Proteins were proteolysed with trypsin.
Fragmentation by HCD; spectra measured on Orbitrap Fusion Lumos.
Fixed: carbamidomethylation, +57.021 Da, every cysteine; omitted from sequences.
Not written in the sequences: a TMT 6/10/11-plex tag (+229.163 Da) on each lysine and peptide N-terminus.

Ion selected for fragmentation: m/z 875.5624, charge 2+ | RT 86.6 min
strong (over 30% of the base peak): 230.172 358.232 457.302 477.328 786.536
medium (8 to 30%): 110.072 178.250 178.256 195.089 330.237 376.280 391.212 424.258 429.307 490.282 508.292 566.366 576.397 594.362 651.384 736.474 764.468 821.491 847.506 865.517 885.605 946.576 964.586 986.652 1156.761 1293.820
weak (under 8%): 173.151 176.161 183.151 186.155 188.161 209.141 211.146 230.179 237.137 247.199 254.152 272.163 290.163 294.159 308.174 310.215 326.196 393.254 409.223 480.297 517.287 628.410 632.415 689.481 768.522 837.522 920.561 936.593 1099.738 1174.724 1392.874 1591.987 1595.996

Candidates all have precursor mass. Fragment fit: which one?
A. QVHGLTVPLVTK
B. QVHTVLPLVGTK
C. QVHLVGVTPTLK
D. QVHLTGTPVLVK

Option A. A count of matched b and y ions gives 18 for A, 8 for B, 7 for C and 9 for D.

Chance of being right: 99%
Annotation: 376.280 y1, 477.328 y2, 576.397 y3, 689.481 y4, 786.536 y5, 885.605 y6, 986.652 y7, 1099.738 y8, 1156.761 y9, 1293.820 y10, 358.232 b1, 457.302 b2, 594.362 b3, 651.384 b4, 764.468 b5, 865.517 b6, 964.586 b7, 1174.724 b9, 768.522 y5-18, 847.506 b6-18, 424.258 b6-18^2, 946.576 b7-18, 330.237 a1, 429.307 a2, 566.366 a3, 736.474 a5, 837.522 a6, 936.593 a7, 183.151 int(PL-28), 195.089 int(HG), 209.141 int(VH-28), 211.146 int(PL), 237.137 int(VH), 254.152 int(GLT-18), 272.163 int(GLT), 294.159 int(VHG), 308.174 int(HGL), 310.215 int(VPL), 409.223 int(HGLT), 110.072 imm(H), 230.172 cleaved tag